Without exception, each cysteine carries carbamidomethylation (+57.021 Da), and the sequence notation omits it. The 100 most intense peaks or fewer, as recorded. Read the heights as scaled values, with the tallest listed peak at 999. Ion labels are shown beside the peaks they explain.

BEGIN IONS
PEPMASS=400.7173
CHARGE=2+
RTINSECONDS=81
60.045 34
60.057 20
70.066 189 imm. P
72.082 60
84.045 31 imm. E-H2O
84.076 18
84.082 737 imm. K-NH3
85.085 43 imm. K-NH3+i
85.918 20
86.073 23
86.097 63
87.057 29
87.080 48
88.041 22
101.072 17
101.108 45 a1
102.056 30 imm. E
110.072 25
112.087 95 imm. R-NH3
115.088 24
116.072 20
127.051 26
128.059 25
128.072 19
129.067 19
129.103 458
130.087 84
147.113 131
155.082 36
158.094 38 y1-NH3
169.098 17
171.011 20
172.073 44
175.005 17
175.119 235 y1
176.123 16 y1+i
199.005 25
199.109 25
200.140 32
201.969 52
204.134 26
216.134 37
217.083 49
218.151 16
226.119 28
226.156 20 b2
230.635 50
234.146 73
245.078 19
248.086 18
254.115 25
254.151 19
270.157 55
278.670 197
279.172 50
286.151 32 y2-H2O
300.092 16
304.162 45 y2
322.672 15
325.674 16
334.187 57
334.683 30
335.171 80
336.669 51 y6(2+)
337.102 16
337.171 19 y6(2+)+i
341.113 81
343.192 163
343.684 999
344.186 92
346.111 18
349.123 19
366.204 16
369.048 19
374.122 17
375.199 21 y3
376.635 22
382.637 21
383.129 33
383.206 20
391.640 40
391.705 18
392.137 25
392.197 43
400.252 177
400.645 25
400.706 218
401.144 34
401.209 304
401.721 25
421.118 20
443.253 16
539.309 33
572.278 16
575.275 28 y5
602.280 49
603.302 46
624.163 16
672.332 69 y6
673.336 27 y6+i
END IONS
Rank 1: KPAEAER (90%)
Modifications: none | Formula: C33H57N11O12 | Explained intensity: 26% | Bonds covered: 5 of 6 | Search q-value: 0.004 | Protein: Flotillin-1 (FLOT1, O75955) | Position in protein: 285-291 | Species: Homo sapiens | Neutral mass: 799.420 Da | Residues whose order the peaks leave open: A3-E4

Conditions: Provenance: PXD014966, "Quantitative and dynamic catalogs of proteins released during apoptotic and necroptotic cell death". This one is from Homo sapiens. Sample conditions: treatment: vehicle (DMSO); time: 7 h; method: label-free. The enzyme used for digestion was trypsin. The fragments were produced by HCD.